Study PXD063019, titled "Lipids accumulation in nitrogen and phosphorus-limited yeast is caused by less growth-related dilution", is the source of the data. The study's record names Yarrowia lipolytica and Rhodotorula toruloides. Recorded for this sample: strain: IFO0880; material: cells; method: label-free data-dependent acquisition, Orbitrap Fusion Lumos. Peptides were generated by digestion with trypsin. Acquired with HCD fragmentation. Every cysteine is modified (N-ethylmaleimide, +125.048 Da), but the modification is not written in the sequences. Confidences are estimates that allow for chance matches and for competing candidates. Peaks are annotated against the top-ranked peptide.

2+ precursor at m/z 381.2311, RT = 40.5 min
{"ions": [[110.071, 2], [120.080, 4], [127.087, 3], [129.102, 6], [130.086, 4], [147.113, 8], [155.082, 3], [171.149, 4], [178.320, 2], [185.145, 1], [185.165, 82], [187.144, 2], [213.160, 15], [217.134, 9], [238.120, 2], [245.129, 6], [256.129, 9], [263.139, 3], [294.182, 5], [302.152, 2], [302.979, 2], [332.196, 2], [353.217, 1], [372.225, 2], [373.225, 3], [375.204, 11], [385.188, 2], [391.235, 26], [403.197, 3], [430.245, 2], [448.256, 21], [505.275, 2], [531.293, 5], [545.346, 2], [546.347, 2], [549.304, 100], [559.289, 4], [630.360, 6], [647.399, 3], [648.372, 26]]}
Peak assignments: 120.080 (immonium F), 127.087 (internal-GP-CO), 129.102 (y1-H2O), 130.086 (y1-NH3), 147.113 (y1), 155.082 (internal-GP), 185.165 (a2), 213.160 (b2), 217.134 (internal-PF-CO), 238.120 (internal-TGP-H2O), 245.129 (internal-PF), 256.129 (internal-TGP), 294.182 (y2), 302.152 (internal-GPF), 353.217 (b4-H2O), 372.225 (prec-H2O^2), 373.225 (y3-H2O), 391.235 (y3), 403.197 (internal-TGPF), 430.245 (y4-H2O), 448.256 (y4), 531.293 (y5-H2O), 549.304 (y5), 630.360 (y6-H2O), 648.372 (y6)
Plausible peptides: {"LVTGPFK": "almost certain, 99%"}
Calculated mass: 760.4483 Da
Precursor mass error: -0.9 ppm
Precursor neutral mass: 760.448 Da
Specificity: one end was not made by the enzyme
Residues whose order the peaks leave open: none